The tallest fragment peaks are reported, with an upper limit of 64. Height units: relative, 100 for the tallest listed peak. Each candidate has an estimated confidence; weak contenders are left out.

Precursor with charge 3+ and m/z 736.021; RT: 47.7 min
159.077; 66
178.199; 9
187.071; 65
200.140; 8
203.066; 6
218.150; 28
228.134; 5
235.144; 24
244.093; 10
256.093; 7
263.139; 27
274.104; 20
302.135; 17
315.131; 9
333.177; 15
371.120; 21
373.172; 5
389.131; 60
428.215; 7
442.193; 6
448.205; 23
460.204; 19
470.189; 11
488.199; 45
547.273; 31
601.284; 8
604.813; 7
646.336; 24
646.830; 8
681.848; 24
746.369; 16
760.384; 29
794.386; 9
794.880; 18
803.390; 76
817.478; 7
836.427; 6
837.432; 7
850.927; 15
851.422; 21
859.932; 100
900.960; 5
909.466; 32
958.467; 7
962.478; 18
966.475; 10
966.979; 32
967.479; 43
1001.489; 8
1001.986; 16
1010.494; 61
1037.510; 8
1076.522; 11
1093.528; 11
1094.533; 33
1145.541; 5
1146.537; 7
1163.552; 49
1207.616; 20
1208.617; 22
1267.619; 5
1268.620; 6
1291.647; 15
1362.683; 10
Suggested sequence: DASDVINEAKSNTTNVVDDAK [almost certain, 99%]
Mods: none
Molecular formula: C89H148N26O39
Cleavages seen: 17 of 20
Organism: Physcomitrium patens
Identified fragments: 159.077 [a2], 187.071 [b2], 200.140 [y2-H2O], 203.066 [internal-SD], 218.150 [y2], 228.134 [internal-IN], 244.093 [internal-NE], 256.093 [b3-H2O], 274.104 [b3], 302.135 [internal-SDV], 315.131 [internal-NEA], 333.177 [y3], 371.120 [b4-H2O], 373.172 [internal-ASDV], 389.131 [b4], 428.215 [internal-INEA], 448.205 [y4], 460.204 [a5], 470.189 [b5-H2O], 488.199 [b5], 547.273 [y5], 601.284 [b6], 646.336 [y6], 681.848 [y13^2], 746.369 [y14^2], 760.384 [y7], 794.386 [y15-H2O^2], 794.880 [y15-NH3^2], 803.390 [y15^2], 850.927 [y16-H2O^2], 851.422 [y16-NH3^2], 859.932 [y16^2], 900.960 [y17-NH3^2], 909.466 [y17^2], 958.467 [y18-NH3^2], 962.478 [y9], 966.979 [y18^2], 967.479 [y18^2 13C], 1001.489 [y19-H2O^2], 1001.986 [y19-NH3^2], 1010.494 [y19^2], 1037.510 [y20-NH3^2], 1076.522 [y10], 1145.541 [y11-H2O], 1146.537 [y11-NH3], 1163.552 [y11], 1291.647 [y12], 1362.683 [y13]

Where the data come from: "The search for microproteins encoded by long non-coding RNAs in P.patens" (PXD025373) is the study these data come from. Organism: Physcomitrium patens. Conditions of this sample: material: gametophore; extract: endogenous peptides. No protease was used to prepare these peptides. Instrument = Q Exactive HF; fragmentation = HCD.